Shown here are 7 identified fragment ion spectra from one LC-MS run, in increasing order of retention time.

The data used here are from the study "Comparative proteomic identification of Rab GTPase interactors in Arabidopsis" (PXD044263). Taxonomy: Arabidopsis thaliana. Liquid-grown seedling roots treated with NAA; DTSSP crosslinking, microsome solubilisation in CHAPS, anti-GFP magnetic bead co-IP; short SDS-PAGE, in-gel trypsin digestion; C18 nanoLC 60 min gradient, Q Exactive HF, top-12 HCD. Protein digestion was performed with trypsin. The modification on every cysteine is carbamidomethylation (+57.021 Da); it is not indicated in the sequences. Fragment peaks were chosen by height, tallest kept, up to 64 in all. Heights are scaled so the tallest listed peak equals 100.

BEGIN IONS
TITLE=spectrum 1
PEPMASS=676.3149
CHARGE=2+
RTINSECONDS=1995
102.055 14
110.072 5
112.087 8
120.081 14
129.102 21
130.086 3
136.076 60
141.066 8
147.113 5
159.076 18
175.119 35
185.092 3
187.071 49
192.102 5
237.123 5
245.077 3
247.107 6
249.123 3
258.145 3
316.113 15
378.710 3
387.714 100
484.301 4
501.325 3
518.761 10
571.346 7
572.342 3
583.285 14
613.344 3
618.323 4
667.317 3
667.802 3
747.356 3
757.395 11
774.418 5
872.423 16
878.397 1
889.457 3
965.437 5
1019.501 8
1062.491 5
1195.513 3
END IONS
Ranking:
* GEEFDGSEAVRR, 0.99
PTMs: none
Chemical formula: C55H86N18O22
Error: -0.9 ppm
Fragment ions: {"102.06": "imm(E)", "112.09": "imm(R-NH3)", "120.08": "imm(F)", "159.08": "a2+", "175.12": "y1+", "187.07": "b2+", "316.11": "b3+", "378.71": "y7-H2O++", "387.71": "y7++", "484.30": "y4-NH3+", "501.33": "y4+", "518.76": "y9++", "583.29": "y10++", "613.34": "y5-NH3+", "667.80": "parent-NH3++", "757.40": "y7-NH3+", "774.42": "y7+", "872.42": "y8-NH3+"}

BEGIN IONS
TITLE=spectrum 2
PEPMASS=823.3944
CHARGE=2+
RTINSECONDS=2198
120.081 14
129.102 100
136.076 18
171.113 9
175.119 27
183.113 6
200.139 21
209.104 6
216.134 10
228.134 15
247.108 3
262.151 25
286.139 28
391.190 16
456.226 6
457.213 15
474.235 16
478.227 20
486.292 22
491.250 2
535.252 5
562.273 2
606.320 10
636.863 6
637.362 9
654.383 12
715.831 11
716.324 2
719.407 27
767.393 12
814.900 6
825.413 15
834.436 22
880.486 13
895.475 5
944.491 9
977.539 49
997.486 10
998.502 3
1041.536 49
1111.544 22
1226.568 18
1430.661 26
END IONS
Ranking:
* SKGFDNYDLKSESR, 0.99
PTMs: none
Chemical formula: C70H108N20O26
Error: -0.1 ppm
Fragment ions: {"120.08": "imm(F)", "136.08": "imm(Y)", "175.12": "y1+", "216.13": "b2+", "262.15": "y2+", "391.19": "y3+", "478.23": "y4+", "535.25": "b5+", "606.32": "y5+", "715.83": "y12++", "719.41": "y6+", "834.44": "y7+", "997.49": "y8+", "1111.54": "y9+", "1226.57": "y10+", "1430.66": "y12+"}

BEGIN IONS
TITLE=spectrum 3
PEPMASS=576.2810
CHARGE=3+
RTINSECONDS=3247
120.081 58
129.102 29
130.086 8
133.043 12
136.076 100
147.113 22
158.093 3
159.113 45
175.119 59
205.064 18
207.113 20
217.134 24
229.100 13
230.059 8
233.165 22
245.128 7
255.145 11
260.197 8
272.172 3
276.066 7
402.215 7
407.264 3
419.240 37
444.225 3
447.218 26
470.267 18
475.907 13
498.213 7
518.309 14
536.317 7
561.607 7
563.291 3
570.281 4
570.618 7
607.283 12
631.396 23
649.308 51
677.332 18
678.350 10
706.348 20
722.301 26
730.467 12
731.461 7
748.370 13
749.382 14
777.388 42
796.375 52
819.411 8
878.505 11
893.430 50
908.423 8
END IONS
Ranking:
* SRAEYVAMAANSGFPR, 0.99
PTMs: none
Chemical formula: C74H115N23O23S
Error: -2.6 ppm
Fragment ions: {"120.08": "imm(F)", "136.08": "imm(Y)", "158.09": "b3++", "175.12": "y1+", "217.13": "internal FP-CO", "245.13": "internal FP", "255.15": "y2-NH3+", "272.17": "y2+", "402.22": "y3-NH3+", "419.24": "y3+", "444.23": "b4+", "563.29": "y5+", "570.28": "parent-H2O+++", "570.62": "parent-NH3+++", "607.28": "b5+", "677.33": "y6+", "706.35": "b6+", "748.37": "y7+", "777.39": "b7+", "819.41": "y8+", "908.42": "b8+"}

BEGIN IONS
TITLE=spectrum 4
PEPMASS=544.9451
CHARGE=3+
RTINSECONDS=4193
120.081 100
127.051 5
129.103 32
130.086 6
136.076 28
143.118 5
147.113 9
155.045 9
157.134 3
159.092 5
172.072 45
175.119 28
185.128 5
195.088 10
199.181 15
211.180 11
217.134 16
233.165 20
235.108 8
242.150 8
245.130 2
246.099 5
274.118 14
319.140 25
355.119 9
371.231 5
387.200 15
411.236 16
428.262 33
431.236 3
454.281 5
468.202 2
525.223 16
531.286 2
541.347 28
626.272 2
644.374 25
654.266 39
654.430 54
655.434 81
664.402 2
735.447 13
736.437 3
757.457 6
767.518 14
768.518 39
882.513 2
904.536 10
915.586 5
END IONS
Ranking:
* HGCLGEPFAYLQIK, 0.99
PTMs: only the fixed ones
Chemical formula: C75H113N19O20S
Error: +0.3 ppm
Fragment ions: {"120.08": "imm(F)", "129.10": "y1-H2O+", "130.09": "y1-NH3+", "136.08": "imm(Y)", "147.11": "y1+", "195.09": "b2+", "355.12": "b3+", "371.23": "y3-NH3+", "468.20": "b4+", "525.22": "b5+", "626.27": "a6+", "654.27": "b6+", "664.40": "y5+", "735.45": "y6+", "882.51": "y7+"}

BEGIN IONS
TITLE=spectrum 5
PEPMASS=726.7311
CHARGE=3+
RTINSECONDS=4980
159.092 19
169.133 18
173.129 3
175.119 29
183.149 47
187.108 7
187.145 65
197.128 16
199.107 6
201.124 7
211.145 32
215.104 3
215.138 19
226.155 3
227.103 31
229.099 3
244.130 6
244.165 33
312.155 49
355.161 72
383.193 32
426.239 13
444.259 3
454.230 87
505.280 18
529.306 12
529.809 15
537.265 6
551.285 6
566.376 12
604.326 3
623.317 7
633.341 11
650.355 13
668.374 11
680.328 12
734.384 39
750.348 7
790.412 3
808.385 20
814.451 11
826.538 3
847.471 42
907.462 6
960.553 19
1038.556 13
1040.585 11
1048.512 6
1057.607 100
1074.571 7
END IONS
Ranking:
* TLPVDAAPEQVPLLTQNFPK, 0.90
PTMs: none
Chemical formula: C100H160N24O30
Error: -0.8 ppm
Fragment ions: {"183.15": "internal LP-CO", "187.11": "internal VD-CO", "187.15": "a2+", "197.13": "b2-H2O+", "199.11": "internal PE-CO", "211.15": "internal LP", "215.10": "internal VD", "215.14": "b2+", "226.16": "y2-H2O+", "227.10": "internal PE", "244.17": "y2+", "312.16": "internal PVD", "355.16": "internal PEQ", "383.19": "internal PVDA", "454.23": "internal PEQV", "505.28": "y4+", "529.31": "y9++", "529.81": "y9++ isotope", "551.29": "internal PEQVP", "633.34": "y5+", "650.36": "b7-H2O+", "668.37": "b7+", "734.38": "y6+", "847.47": "y7+", "960.55": "y8+", "1040.59": "y9-NH3+", "1057.61": "y9+"}

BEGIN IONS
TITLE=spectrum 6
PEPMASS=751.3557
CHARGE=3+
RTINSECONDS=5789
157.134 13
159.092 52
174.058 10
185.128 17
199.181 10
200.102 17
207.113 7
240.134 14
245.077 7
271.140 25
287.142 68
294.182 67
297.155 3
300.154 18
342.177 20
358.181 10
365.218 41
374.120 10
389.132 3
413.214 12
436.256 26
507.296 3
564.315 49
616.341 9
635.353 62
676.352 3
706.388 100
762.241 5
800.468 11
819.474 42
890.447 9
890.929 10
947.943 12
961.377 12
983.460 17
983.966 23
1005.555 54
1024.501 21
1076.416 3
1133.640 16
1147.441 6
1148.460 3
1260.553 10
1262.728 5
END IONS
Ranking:
* [Acetyl]-MIADGSEDEEKWLAAGAAAFK, 0.99
PTMs: acetylation on the N-terminus
Chemical formula: C99H150N24O34S
Error: -0.6 ppm
Fragment ions: {"157.13": "internal IA-CO", "159.09": "imm(W)", "174.06": "b1+", "185.13": "internal IA", "200.10": "internal AAG", "245.08": "internal ED", "271.14": "internal AAGA", "287.14": "b2+", "294.18": "y2+", "300.15": "internal IAD", "358.18": "b3+", "365.22": "y3+", "374.12": "internal EDE", "389.13": "internal DGSE", "436.26": "y4+", "507.30": "y5+", "564.32": "y6+", "635.35": "y7+", "706.39": "y8+", "819.47": "y9+", "890.45": "y17++", "947.94": "y18++", "983.46": "y19++", "983.97": "y19++ isotope", "1005.56": "y10+", "1133.64": "y11+"}

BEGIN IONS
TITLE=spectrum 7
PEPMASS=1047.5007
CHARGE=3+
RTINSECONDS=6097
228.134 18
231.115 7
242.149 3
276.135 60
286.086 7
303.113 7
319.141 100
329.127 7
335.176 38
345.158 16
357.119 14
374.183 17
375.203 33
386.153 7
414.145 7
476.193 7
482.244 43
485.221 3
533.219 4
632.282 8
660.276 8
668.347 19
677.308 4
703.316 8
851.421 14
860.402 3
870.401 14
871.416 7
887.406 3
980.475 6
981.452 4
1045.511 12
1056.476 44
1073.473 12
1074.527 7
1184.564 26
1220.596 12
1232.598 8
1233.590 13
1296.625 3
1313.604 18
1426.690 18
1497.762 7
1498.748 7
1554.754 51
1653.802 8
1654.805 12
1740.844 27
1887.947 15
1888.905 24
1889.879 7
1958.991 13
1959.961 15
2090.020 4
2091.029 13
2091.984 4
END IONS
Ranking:
* FGNMAGVFQVMAFSVGALEKGESDSVFMGK, 0.99
PTMs: none
Chemical formula: C140H214N34O42S3
Error: -0.5 ppm
Fragment ions: {"228.13": "internal QV", "231.12": "internal VM", "242.15": "internal GAL", "276.14": "internal FQ", "303.11": "internal GNM", "319.14": "b3+", "335.18": "y3+", "375.20": "internal VFQ", "482.24": "y4+", "660.28": "b7-NH3+", "668.35": "y6+", "677.31": "b7+", "870.40": "y8+", "981.45": "y9-H2O+", "1045.51": "y20++", "1056.48": "y10+", "1184.56": "y11+", "1232.60": "y23++", "1313.60": "y12+", "1426.69": "y13+", "1554.75": "y15+", "1653.80": "y16+", "1654.81": "y16+ isotope", "1740.84": "y17+", "1887.95": "y18+", "1958.99": "y19+", "2090.02": "y20+"}